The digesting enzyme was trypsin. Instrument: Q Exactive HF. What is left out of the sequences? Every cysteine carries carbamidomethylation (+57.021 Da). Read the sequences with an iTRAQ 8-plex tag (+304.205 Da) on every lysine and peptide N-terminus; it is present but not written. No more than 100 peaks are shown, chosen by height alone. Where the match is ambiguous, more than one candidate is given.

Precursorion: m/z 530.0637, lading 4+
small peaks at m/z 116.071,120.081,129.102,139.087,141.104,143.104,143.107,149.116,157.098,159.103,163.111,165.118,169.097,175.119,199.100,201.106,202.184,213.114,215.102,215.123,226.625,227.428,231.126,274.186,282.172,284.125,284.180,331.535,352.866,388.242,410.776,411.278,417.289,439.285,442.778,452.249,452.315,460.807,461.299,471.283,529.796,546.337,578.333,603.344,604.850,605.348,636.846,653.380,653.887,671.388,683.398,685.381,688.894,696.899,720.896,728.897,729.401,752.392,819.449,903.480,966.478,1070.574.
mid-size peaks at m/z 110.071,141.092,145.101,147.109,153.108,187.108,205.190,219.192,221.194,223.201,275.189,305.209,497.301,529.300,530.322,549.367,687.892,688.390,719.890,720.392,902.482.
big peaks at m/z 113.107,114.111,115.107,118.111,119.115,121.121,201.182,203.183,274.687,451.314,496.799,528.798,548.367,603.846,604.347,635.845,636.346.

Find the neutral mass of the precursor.
Multiplying (m/z − 1.00728) by 4 gives a neutral mass of 2116.226 Da.

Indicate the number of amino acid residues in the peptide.
Peptide length = 11 residues.

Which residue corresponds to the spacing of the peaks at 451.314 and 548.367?
Here the gap is 97.053, a match for proline (P) with its residue mass of 97.053.

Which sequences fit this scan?
M[+15.9949]KGDVDVSLPK (prob. 99%)

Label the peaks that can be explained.
451.314: y1; 548.367: y2; 274.687: y2^2; 452.249: b1; 442.778: b2^2; 471.283: b3^2; 578.333: b5^2; 635.845: b6^2; 685.381: b7^2; 728.897: b8^2; 719.890: b8-H2O^2; 305.209: whole tag; 113.107: tag reporter; 114.111: tag reporter; 115.107: tag reporter; 118.111: tag reporter; 119.115: tag reporter; 121.121: tag reporter; 275.189: y2^2+i; 452.315: y1+i; 549.367: y2+i; 636.346: b6^2+i; 636.846: b6^2+2i; 720.392: b8-H2O^2+i; 720.896: b8-H2O^2+2i; 729.401: b8^2+i

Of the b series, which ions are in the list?
b1, b2, b3, b5, b6, b7 and b8.